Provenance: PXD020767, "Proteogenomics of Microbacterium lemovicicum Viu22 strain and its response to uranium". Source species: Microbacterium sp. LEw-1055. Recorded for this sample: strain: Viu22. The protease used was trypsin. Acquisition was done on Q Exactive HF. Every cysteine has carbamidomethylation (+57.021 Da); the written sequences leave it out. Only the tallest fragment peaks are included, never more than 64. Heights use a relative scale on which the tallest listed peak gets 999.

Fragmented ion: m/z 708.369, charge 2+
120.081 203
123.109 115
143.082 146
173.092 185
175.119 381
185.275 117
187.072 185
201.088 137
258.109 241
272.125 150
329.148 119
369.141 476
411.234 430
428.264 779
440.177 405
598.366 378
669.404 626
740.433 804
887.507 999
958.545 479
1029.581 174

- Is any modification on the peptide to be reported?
  The answer is no.

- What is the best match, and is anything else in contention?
  EAADAAFAAAVPGVR (prob. 0.99)

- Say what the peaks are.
  175.12 is y1 | 428.26 is y4 | 598.37 is y6 | 669.40 is y7 | 740.43 is y8 | 887.51 is y9 | 958.55 is y10 | 1029.58 is y11 | 201.09 is b2 | 272.13 is b3 | 411.23 is y4-NH3 | 369.14 is b4-H2O | 440.18 is b5-H2O | 173.09 is a2 | 143.08 is internal AA | 187.07 is internal AD | 258.11 is internal AAD | 329.15 is internal AADA | 120.08 is immonium F